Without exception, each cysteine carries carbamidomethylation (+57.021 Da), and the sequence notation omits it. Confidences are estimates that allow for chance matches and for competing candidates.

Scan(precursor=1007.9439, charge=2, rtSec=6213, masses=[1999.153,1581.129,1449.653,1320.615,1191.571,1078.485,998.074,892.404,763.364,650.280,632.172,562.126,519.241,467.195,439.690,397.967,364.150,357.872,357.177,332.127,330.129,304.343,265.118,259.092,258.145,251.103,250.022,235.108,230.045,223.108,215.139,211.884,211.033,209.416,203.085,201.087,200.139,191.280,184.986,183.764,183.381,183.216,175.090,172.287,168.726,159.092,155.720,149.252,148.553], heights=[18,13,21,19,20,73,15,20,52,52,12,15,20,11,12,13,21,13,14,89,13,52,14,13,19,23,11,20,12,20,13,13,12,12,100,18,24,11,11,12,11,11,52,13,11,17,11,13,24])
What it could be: {"MAEYAEELWELMQDEK": "confident, 99%"}
Modifications: none | Formula: C88H131N19O31S2 | Calculated mass: 2013.8700 Da | Precursor error: +1.6 ppm | Intensity explained: 58% | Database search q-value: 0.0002 | Precursor neutral mass: 2013.873 Da | Order not shown by the fragments: M1-A2, Y4-A5, Q13-K16
Annotation: 159.092 (immonium W), 175.090 (a2), 201.087 (int(AE)), 203.085 (b2), 235.108 (int(YA)), 258.145 (y2-H2O), 259.092 (int(EE)), 330.129 (int(AEE)), 332.127 (b3), 364.150 (int(AEY)), 519.241 (y4), 650.280 (y5), 763.364 (y6), 892.404 (y7), 1078.485 (y8), 1191.571 (y9), 1320.615 (y10), 1449.653 (y11)

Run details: Enzymatic digestion was performed using trypsin. Analysis was carried out on Q Exactive.